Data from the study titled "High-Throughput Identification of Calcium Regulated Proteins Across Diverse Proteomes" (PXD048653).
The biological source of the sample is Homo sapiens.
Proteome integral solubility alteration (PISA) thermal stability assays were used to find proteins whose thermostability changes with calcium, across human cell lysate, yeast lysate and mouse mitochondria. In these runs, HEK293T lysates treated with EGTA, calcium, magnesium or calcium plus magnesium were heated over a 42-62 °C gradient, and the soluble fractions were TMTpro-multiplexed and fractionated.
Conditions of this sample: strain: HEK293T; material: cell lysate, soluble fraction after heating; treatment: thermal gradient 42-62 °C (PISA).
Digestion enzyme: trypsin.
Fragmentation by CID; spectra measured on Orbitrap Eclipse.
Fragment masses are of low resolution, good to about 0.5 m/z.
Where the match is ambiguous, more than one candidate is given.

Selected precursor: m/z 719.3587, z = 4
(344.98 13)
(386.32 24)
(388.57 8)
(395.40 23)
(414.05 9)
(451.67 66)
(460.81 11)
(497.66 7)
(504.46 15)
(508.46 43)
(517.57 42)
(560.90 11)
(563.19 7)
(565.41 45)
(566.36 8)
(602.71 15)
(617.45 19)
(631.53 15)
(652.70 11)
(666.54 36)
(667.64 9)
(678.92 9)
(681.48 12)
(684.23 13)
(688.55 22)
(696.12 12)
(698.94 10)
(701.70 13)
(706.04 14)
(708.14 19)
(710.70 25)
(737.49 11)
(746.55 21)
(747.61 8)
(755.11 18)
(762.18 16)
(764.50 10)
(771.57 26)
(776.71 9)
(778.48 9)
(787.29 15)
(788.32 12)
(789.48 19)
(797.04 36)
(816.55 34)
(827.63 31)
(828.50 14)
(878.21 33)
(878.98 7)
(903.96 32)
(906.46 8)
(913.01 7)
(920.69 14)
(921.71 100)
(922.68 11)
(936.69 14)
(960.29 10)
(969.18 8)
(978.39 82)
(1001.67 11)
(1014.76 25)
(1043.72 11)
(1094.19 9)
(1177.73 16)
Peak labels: 504.46 = b3; 508.46 = y12+++; 517.57 = b8++; 617.45 = b4; 681.48 = y5; 684.23 = y11++; 688.55 = b5; 755.11 = b12++; 762.18 = y12++; 771.57 = b6-H2O; 789.48 = b6; 827.63 = y13++; 878.21 = y14++; 920.69 = b7; 921.71 = y15++; 978.39 = y16++; 1043.72 = y17++; 1094.19 = y18++
Candidates:
1. (tmtpro)-AAGLATMISTMRPDIDNMDEYVR	99%
Modifications: a TMTpro tag on the N-terminus
Intensity explained: 41%
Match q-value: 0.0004
Observed mass: 2873.406 Da
Order taken from the database: A1-G3, P13-M18, D19-R23